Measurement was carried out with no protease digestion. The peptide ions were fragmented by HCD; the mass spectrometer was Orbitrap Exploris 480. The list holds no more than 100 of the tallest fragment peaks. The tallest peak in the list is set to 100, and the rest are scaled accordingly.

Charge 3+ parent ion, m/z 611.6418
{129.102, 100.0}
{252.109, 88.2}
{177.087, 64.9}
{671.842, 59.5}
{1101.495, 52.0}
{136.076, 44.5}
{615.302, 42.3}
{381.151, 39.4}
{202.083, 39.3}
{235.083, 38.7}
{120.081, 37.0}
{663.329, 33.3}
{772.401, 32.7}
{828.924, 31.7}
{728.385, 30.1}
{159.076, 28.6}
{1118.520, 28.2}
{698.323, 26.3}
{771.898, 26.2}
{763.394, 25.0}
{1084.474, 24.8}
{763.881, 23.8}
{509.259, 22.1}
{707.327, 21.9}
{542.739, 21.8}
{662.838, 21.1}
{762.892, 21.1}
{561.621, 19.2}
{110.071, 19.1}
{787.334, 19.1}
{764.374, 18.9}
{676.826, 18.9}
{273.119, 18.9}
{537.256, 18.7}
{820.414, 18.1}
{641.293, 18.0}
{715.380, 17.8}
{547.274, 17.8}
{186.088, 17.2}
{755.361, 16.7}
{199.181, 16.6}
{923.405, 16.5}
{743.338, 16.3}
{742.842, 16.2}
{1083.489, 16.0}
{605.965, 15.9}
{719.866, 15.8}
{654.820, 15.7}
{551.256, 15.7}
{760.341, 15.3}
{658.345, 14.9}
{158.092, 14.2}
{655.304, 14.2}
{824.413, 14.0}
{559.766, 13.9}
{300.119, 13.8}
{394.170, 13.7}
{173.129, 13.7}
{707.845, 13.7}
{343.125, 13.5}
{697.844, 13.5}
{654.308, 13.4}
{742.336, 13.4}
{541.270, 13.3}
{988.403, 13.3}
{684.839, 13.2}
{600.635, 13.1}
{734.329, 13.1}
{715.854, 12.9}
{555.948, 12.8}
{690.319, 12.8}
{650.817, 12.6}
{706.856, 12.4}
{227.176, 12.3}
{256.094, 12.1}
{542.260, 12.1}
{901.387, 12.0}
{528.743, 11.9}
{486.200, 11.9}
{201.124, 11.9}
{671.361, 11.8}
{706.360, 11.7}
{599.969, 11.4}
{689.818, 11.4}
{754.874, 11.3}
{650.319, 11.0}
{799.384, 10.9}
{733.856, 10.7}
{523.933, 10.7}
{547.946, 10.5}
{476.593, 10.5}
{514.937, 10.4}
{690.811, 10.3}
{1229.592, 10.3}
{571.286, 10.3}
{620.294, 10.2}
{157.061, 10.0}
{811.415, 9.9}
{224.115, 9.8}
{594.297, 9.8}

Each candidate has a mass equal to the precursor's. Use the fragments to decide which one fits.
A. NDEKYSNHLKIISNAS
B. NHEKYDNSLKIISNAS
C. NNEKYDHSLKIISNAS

B, namely NHEKYDNSLKIISNAS. Per candidate, the matched b and y ions number 10 for A, 16 for B and 11 for C.

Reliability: 99%
Interpreted peaks:
177.087	y2
662.838	y12++
252.109	b2
381.151	b3
787.334	b6
394.170	b6++
901.387	b7
988.403	b8
1101.495	b9
551.256	b9++
1229.592	b10
615.302	b10++
671.842	b11++
728.385	b12++
771.898	b13++
828.924	b14++
159.076	y2-H2O
273.119	y3-H2O
235.083	b2-NH3
654.308	b5-H2O
486.200	b8-NH3++
1083.489	b9-H2O
1084.474	b9-NH3
542.739	b9-NH3++
663.329	b11-NH3++
719.866	b12-NH3++
762.892	b13-H2O++
763.394	b13-NH3++
820.414	b14-NH3++
224.115	a2
605.965	precursor-NH3+++
158.092	int. NA-CO
173.129	int. SL-CO
186.088	int. NA
199.181	int. II-CO
201.124	int. SL
202.083	int. NS
227.176	int. II
110.071	imm. H
136.076	imm. Y
772.401	b13++ 13C